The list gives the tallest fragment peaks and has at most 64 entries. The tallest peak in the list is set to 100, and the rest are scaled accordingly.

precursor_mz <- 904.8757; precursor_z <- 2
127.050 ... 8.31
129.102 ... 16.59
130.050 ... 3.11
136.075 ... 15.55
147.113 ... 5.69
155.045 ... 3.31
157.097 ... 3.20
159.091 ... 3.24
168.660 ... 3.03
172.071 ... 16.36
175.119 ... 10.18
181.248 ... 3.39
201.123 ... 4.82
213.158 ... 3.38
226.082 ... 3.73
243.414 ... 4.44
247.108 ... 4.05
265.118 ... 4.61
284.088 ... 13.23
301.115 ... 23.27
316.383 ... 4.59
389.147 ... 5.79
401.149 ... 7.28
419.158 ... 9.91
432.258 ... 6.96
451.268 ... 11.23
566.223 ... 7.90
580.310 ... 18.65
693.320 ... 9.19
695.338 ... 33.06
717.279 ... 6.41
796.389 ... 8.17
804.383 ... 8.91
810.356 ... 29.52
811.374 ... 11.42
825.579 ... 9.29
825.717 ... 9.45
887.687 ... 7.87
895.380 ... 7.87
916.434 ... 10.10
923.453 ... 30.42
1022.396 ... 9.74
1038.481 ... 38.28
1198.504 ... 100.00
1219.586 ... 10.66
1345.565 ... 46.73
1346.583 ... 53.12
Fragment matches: 175.119 (y_1) | 451.268 (y_3) | 580.310 (y_4) | 695.338 (y_5) | 810.356 (y_6) | 923.453 (y_7) | 1038.481 (y_8) | 1198.504 (y_9) | 1345.565 (y_10) | 172.071 (b_2) | 301.115 (b_3) | 155.045 (b_2-NH3) | 284.088 (b_3-NH3) | 389.147 (C(+57.02)DI internal) | 136.075 (imm(Y))
Call: GNEYFC(+57.02)DIDDEYIR (confident, 99%)
Modified residues: carbamidomethylation on C6; Monoisotopic mass: 1807.7359 Da; Error: +0.5 ppm; Intensity explained: 59%; Bonds covered: 11 of 13; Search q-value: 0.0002; Protein match: Casein kinase II subunit beta (CKB2, A0A1D8PNI6); Organism: Candida albicans; Neutral mass: 1807.737 Da

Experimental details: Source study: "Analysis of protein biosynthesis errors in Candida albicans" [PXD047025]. Derived from Candida albicans. Sample conditions: strain: T0; genotype: wild type; material: cells; medium: YPD; time: exponential phase (OD 1.0-1.5). Proteins were subjected to digestion with trypsin. Analysis was carried out on Q Exactive.